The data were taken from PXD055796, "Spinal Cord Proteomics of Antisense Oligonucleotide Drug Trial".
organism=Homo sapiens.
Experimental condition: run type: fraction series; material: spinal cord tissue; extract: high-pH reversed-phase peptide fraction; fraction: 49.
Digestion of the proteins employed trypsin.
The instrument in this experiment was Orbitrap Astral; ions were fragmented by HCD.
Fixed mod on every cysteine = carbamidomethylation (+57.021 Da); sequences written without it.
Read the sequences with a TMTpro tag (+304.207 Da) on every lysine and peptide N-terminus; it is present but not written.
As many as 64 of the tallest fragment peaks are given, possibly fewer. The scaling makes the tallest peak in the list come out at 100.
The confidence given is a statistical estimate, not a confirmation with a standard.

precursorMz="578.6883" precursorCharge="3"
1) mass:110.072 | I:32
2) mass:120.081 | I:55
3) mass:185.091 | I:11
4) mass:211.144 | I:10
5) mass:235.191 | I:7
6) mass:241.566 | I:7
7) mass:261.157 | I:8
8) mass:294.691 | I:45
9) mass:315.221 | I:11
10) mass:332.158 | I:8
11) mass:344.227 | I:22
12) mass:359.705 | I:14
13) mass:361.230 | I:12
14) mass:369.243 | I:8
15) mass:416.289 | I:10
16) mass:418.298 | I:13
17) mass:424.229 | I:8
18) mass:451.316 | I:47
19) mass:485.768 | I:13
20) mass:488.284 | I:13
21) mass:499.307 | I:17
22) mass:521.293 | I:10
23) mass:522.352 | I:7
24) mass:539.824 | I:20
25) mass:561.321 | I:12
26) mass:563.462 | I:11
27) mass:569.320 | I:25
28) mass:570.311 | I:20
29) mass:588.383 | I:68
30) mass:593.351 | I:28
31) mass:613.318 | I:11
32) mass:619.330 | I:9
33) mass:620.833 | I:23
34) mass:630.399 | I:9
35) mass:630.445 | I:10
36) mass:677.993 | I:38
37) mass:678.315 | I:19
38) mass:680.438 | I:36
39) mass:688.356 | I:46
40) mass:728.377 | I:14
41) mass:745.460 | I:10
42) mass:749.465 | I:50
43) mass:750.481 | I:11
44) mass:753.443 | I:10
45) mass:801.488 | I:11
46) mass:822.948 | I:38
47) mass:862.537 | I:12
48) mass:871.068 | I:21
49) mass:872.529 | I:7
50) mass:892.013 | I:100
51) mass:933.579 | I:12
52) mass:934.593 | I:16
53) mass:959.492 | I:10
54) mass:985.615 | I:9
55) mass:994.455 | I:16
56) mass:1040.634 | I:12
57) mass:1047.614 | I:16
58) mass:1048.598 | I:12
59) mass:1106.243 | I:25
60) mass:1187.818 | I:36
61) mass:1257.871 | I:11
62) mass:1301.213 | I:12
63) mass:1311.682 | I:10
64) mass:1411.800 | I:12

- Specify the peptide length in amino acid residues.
  10 residues.

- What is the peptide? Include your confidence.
  LPSFLANVHK
Confidence: 0.99

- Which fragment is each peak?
  - 451.32: y1
- 588.38: y2
- 294.69: y2^2
- 344.23: y3^2
- 801.49: y4
- 872.53: y5
- 985.62: y6
- 418.30: b1
- 749.47: b4
- 862.54: b5
- 933.58: b6
- 1047.61: b7
- 332.16: PSF internal
- 110.07: Imm-H
- 120.08: Imm-F